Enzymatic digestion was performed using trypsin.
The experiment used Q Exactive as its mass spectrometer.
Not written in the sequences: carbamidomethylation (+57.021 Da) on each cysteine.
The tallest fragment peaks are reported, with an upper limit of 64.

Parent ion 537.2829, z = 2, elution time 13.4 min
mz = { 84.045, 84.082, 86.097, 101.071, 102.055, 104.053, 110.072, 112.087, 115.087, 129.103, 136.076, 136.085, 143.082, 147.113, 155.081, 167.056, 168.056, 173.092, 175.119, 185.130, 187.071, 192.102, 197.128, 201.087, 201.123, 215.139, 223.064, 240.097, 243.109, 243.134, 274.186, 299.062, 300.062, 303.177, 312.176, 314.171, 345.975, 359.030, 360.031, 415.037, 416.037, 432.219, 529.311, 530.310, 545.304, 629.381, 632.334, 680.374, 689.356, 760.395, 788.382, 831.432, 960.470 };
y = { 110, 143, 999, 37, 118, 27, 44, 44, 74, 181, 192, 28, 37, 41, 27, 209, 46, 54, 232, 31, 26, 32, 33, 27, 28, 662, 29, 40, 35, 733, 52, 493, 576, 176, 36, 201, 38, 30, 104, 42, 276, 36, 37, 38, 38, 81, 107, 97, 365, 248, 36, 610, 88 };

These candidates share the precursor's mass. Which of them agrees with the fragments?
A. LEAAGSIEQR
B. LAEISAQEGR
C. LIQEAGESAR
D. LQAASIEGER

A
Looking at matched b and y ions, we get 11 for A, 5 for B, 2 for C and 2 for D.

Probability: 0.99
Explained peaks: 84.045 = immonium E-H2O; 86.097 = immonium L/I; 101.071 = immonium Q; 102.055 = immonium E; 112.087 = immonium R-NH3; 115.087 = internal AA-CO; 143.082 = internal AA; 173.092 = internal EA-CO; 175.119 = y1; 201.087 = internal EA; 201.123 = internal SI; 215.139 = a2; 243.134 = b2; 303.177 = y2; 314.171 = b3; 432.219 = y3; 545.304 = y4; 632.334 = y5; 689.356 = y6; 760.395 = y7; 831.432 = y8; 960.470 = y9